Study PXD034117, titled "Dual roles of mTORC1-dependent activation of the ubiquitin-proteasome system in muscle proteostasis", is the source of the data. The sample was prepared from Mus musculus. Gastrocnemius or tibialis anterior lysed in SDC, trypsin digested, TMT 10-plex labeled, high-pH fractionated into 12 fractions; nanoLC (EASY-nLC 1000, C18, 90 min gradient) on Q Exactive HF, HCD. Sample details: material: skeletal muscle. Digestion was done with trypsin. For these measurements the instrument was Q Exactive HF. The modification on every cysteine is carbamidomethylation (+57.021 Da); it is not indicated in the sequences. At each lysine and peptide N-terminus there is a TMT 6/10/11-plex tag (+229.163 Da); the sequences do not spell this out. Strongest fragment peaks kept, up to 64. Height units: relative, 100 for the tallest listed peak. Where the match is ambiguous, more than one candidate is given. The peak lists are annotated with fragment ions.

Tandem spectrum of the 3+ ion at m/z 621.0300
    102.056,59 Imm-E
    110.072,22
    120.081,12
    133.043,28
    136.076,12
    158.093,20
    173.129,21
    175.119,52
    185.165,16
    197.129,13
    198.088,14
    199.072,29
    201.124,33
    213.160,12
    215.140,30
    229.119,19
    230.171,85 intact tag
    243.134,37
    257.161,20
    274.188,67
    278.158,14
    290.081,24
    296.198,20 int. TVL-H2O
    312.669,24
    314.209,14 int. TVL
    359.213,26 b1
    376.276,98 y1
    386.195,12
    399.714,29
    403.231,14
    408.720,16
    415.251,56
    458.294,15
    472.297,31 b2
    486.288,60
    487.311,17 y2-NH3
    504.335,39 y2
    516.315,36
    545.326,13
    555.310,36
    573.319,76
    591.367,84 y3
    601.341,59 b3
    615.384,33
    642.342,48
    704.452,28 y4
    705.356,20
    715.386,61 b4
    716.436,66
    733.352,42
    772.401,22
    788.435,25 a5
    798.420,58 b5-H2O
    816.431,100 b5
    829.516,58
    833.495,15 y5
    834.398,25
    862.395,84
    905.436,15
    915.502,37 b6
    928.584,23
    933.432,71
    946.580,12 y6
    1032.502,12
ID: ELENTVLELSQK 99%
Formula: C76[13C]8H143N17[15N]2O27
Calculated monoisotopic mass: 1860.0610 Da
Explained intensity: 38%
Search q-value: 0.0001
Source protein: Golgin subfamily A member 4 (Golga4, Q91VW5)
Position in protein: 999-1010
Precursor neutral mass: 1860.068 Da
Residues the ladder does not order: none